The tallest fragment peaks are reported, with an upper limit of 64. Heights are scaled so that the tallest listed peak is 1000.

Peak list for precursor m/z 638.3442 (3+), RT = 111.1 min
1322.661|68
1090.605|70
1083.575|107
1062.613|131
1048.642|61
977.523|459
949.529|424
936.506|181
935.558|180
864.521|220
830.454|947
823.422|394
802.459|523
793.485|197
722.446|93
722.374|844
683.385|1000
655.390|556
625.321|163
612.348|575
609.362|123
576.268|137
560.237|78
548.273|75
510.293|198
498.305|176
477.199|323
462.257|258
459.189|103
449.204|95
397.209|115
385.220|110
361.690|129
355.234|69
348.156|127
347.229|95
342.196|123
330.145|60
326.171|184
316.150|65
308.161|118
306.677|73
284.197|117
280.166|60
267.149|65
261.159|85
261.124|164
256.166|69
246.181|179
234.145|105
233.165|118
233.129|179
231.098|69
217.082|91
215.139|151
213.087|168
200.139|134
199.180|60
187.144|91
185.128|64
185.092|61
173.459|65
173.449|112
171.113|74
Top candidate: RDILNAFFLTPYSEVK [almost certain, 99%]
Formula: C90H137N21O25 | Calculated monoisotopic mass: 1912.0094 Da | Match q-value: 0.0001 | Protein match: Uracil-DNA glycosylase (ung, Q8R634) | Protein positions: 42-57 | Protein's organism: Fusobacterium nucleatum
Fragment matches:
* 187.144 = int. LT-CO
* 215.139 = int. LT
* 217.082 = int. SE
* 233.129 = int. PY-CO
* 233.165 = int. FL-CO
* 246.181 = y2
* 261.124 = int. PY
* 261.159 = int. FL
* 306.677 = b5++
* 316.150 = int. SEV
* 330.145 = int. PYS-H2O
* 342.196 = b6++
* 348.156 = int. PYS
* 361.690 = y6++
* 385.220 = b3
* 449.204 = int. TPYS
* 462.257 = y4
* 477.199 = int. PYSE
* 498.305 = b4
* 576.268 = int. PYSEV
* 612.348 = b5
* 625.321 = y5
* 655.390 = a6
* 683.385 = b6
* 722.374 = y6
* 802.459 = a7
* 823.422 = y7
* 830.454 = b7
* 936.506 = y8
* 949.529 = a8
* 977.523 = b8
* 1062.613 = a9
* 1083.575 = y9
* 1090.605 = b9

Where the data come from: This sample is of Fusobacterium nucleatum subsp. nucleatum ATCC 23726 origin. Experimental condition: strain: ATCC 23726; material: cells; genome: NZ_CP028109.1. Protein cleavage by trypsin. Instrument = Orbitrap Fusion; fragmentation = HCD.